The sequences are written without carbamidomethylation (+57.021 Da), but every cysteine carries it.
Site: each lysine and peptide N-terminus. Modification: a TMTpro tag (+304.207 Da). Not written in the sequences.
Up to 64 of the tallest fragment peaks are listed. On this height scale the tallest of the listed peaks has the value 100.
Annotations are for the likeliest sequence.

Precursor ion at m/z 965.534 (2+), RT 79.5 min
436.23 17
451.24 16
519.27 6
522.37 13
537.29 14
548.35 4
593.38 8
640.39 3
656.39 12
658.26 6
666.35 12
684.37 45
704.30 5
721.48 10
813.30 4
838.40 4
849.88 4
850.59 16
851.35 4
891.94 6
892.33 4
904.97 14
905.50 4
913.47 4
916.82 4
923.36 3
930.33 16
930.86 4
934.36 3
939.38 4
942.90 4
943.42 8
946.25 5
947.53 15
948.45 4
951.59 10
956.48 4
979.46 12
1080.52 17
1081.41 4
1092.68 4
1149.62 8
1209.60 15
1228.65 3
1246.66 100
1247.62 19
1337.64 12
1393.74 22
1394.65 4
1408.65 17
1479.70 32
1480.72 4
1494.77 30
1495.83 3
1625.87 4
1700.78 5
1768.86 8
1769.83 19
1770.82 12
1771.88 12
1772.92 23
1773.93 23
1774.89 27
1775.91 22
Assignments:
  436.23 b1
  451.24 y1
  519.27 b2-H2O
  522.37 y2
  537.29 b2
  593.38 y3
  656.39 a3
  666.35 b3-H2O
  684.37 b3
  721.48 y4
  838.40 b5
  850.59 y5
  951.59 b6
  956.48 p-H2O 2+
  979.46 y6
  1080.52 b7
  1081.41 b7 isotope
  1092.68 y7
  1149.62 y8
  1209.60 b8
  1228.65 y9-H2O
  1246.66 y9
  1247.62 y9 isotope
  1337.64 b9
  1393.74 y10
  1394.65 y10 isotope
  1408.65 b10
  1479.70 b11
  1480.72 b11 isotope
  1494.77 y11
  1495.83 y11 isotope
First choice: MTFPGLEEQAAK, probability 99%
Modifications: only the fixed ones | Calculated mass: 1929.0527 Da | Explained intensity: 63% | Bond coverage: 11 of 11 | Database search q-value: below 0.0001 | Protein: 2',3'-cyclic-nucleotide 2'-phosphodiesterase (KY5_1974, A0A291Q5V7) | Protein's organism: Streptomyces formicae | Observed mass: 1929.053 Da | Order not shown by the fragments: none

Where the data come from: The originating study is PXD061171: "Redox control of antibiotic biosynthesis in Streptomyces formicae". Sampled organism(s): Streptomyces formicae. Sample details: material: whole-cell biomass; medium: SFM agar; time: 5 days growth. The sample was digested using trypsin. Spectra from Orbitrap Eclipse, fragmentation method CID. Fragment m/z values are accurate only to about 0.5.